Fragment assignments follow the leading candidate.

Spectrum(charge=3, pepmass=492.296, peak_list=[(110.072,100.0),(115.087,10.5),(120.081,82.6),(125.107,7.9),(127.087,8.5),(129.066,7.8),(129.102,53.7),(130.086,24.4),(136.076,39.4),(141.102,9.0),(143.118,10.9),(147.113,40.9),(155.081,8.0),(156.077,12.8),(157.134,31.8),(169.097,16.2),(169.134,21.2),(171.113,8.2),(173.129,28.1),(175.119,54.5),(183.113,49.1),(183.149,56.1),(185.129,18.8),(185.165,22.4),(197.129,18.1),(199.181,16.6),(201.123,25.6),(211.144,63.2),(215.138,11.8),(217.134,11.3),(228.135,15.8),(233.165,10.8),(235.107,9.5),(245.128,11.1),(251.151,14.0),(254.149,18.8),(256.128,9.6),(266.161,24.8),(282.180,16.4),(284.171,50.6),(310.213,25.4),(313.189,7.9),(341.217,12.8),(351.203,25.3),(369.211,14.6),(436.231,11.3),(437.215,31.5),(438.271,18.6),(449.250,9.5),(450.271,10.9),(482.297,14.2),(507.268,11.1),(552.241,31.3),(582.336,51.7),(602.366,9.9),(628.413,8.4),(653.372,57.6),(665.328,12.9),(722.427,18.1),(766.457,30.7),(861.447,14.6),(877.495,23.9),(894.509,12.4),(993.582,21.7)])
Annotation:
| m/z | ion |
|---|---|
| 147.113 | y(1) |
| 284.171 | y(2) |
| 582.336 | y(6) |
| 653.372 | y(7) |
| 766.457 | y(8) |
| 894.509 | y(9) |
| 993.582 | y(10) |
| 602.366 | y(12)²⁺ |
| 201.123 | b(2) |
| 369.211 | b(4) |
| 482.297 | b(5) |
| 129.102 | y(1)-H2O |
| 130.086 | y(1)-NH3 |
| 266.161 | y(2)-H2O |
| 877.495 | y(9)-NH3 |
| 183.113 | b(2)-H2O |
| 254.149 | b(3)-H2O |
| 351.203 | b(4)-H2O |
| 173.129 | a(2) |
| 341.217 | a(4) |
| 256.128 | int(SAP) |
| 282.180 | int(APL) |
| 310.213 | int(PLV) |
| 313.189 | int(QLA) |
| 438.271 | int(PLVQ) |
| 110.072 | Imm-H |
Candidate: LSAPLVQLAGGALHK
Certainty: 99%
PTMs: none; Elemental formula: C67H115N19O18; Calculated mass: 1473.8667 Da; Explained intensity: 50%; Bond coverage: 10 of 14; Protein: Enhancer of polycomb-like protein (LOC118279527, A0A9R0E411); Organism: Spodoptera frugiperda

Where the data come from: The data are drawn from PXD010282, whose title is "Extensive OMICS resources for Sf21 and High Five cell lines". Species in the dataset: Spodoptera frugiperda and Trichoplusia ni. Recorded for this sample: strain: Sf21; material: cells; extract: tryptic peptides, high pH reversed-phase prefractionated; method: MaxQuant Andromeda peak list, HCD FTMS. The protease here was trypsin. Processing: isotope clusters collapsed and converted to charge 1; other peaks left as measured.